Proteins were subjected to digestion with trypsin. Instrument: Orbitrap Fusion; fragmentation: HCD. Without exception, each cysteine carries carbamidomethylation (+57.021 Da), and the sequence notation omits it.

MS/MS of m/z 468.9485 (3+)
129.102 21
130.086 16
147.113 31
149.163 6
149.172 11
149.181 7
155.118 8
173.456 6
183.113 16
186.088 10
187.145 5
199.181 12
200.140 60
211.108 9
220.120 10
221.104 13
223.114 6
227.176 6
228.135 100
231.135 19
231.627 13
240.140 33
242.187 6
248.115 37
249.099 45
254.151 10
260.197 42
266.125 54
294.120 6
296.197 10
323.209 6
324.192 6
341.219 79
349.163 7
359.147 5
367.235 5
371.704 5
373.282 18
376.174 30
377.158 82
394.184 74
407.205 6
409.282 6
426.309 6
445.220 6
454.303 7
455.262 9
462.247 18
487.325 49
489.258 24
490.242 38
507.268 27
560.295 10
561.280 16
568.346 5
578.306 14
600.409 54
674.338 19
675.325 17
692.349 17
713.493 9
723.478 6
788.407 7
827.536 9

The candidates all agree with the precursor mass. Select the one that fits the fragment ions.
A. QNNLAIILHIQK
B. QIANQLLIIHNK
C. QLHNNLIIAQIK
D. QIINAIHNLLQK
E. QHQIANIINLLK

The answer is E, QHQIANIINLLK. The b and y ion matches total 1 for A, 1 for B, 2 for C, 1 for D and 13 for E.

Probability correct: 99%
Peak identities: 129.102 y1-18, 130.086 y1-17, 147.113 y1, 186.088 int(AN), 187.145 y3(2+), 199.181 int(II-28), 200.140 int(NI-28), 227.176 int(II), 228.135 int(NI), 242.187 y2-18, 248.115 b2-18, 249.099 b2-17, 260.197 y2, 266.125 b2, 341.219 int(NII), 373.282 y3, 376.174 b3-18, 377.158 b3-17, 394.184 b3, 454.303 int(IINL), 455.262 int(NIIN), 487.325 y4, 489.258 b4-18, 490.242 b4-17, 507.268 b4, 560.295 b5-18, 561.280 b5-17, 578.306 b5, 600.409 y5, 674.338 b6-18, 675.325 b6-17, 692.349 b6, 713.493 y6, 788.407 b7-17, 827.536 y7